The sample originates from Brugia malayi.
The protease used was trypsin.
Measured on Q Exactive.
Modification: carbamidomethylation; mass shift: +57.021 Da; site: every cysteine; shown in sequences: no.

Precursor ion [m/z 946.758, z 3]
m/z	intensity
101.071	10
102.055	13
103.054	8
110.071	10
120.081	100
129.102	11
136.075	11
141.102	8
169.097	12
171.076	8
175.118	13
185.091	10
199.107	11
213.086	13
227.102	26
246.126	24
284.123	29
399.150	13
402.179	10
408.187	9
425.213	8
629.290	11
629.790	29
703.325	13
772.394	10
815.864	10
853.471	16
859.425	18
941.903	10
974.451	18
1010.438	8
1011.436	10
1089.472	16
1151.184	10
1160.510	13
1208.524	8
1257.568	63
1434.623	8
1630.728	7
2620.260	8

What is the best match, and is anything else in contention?
CLQSNTLFEDPEFPADDSSLFYSR - secure

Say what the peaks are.
120.081 -> imm. F, 1257.568 -> y11, 284.123 -> PAD internal, 227.102 -> PE internal, 246.126 -> a2, 859.425 -> y7, 974.451 -> y8, 1089.472 -> y9, 399.150 -> PADD internal, 213.086 -> DP internal, 102.055 -> imm. E, 1160.510 -> y10, 175.118 -> y1, 169.097 -> PA internal, 199.107 -> PE-CO internal, 629.290 -> y11 2+, 136.075 -> imm. Y, 101.071 -> imm. Q, 402.179 -> b3, 185.091 -> DP-CO internal, 815.864 -> y14 2+, 1011.436 -> y17 2+, 772.394 -> y6, 408.187 -> y3-NH3, 1434.623 -> b12, 1208.524 -> b10, 141.102 -> PA-CO internal, 425.213 -> y3, 1630.728 -> y14

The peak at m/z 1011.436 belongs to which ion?
The peak at m/z 1011.436 is y17 2+: the last 17 residues (FEDPEFPADDSSLFYSR), charge 2+.

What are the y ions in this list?
y1, y3, y6, y7, y8, y9, y10, y11, y14 and y17.

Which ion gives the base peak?
The m/z 120.081 peak is imm. F, meaning the immonium ion of phenylalanine.

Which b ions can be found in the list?
b3, b10 and b12.